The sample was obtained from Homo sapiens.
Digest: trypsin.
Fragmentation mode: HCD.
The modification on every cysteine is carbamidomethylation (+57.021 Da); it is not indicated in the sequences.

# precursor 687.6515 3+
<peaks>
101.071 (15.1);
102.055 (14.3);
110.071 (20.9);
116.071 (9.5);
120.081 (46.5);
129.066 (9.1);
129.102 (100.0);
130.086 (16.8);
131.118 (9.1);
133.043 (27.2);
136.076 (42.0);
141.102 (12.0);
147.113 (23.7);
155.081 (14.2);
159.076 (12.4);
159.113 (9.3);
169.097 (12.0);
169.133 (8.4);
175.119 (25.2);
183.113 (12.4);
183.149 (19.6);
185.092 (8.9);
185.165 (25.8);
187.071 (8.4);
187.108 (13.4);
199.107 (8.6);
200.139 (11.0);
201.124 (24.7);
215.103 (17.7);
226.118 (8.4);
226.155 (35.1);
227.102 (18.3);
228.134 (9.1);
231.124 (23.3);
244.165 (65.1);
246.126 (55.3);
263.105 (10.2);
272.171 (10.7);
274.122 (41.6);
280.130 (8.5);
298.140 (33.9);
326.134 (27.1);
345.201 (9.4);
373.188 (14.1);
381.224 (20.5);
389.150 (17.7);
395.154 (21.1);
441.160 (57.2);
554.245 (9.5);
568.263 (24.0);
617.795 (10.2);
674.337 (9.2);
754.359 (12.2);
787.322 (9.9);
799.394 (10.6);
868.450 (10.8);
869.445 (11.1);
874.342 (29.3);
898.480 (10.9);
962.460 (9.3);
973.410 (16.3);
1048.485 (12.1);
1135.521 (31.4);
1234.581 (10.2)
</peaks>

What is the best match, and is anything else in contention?
1. [-17.0265]-QDVDLCLVSSCEYKHPK (0.99)

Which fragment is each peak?
147.113 = y1, 244.165 = y2, 381.224 = y3, 1048.485 = y8, 1135.521 = y9, 568.263 = y9++, 1234.581 = y10, 617.795 = y10++, 674.337 = y11++, 754.359 = y12++, 326.134 = b3, 441.160 = b4, 554.245 = b5, 129.102 = y1-H2O, 130.086 = y1-NH3, 226.155 = y2-H2O, 298.140 = a3, 373.188 = internal-CLV, 389.150 = internal-DLC, 101.071 = Q immonium, 102.055 = E immonium, 110.071 = H immonium, 133.043 = C(cam) immonium, 136.076 = Y immonium

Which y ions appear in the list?
y1, y2, y3, y8, y9, y10, y11 and y12.

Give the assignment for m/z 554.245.
mz=554.245; ion=b5; description=the first 5 residues (QDVDL), charge 1+

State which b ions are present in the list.
b3, b4 and b5.

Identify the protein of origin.
Microtubule-associated protein 1B (MAP1B, P46821), residues 2078 to 2094.